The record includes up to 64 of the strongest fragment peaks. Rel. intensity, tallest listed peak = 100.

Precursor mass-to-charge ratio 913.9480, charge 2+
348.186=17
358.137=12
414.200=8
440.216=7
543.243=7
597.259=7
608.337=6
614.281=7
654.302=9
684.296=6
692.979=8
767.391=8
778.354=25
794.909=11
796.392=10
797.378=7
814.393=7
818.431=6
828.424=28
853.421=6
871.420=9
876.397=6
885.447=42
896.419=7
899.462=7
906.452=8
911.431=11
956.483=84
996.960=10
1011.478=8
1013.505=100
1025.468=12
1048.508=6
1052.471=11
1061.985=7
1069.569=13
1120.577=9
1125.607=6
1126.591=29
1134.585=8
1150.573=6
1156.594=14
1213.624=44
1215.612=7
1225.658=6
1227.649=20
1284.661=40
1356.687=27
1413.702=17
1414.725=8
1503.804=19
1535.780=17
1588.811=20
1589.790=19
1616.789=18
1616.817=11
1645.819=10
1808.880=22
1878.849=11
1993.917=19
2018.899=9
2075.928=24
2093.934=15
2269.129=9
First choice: unknown

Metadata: Material from Flavobacterium johnsoniae was analysed. Recorded for this sample: strain: CJ1827 (streptomycin-resistant derivative of ATCC 17061); material: cell lysate; medium: Casitone Yeast Extract (CYE); extract: anti-GFP co-immunoprecipitation after DSSO cross-linking. Protease: trypsin. Measurements were performed with Q Exactive Plus as the instrument. Where isotope peaks gave a fragment's charge, it was converted to its singly charged m/z.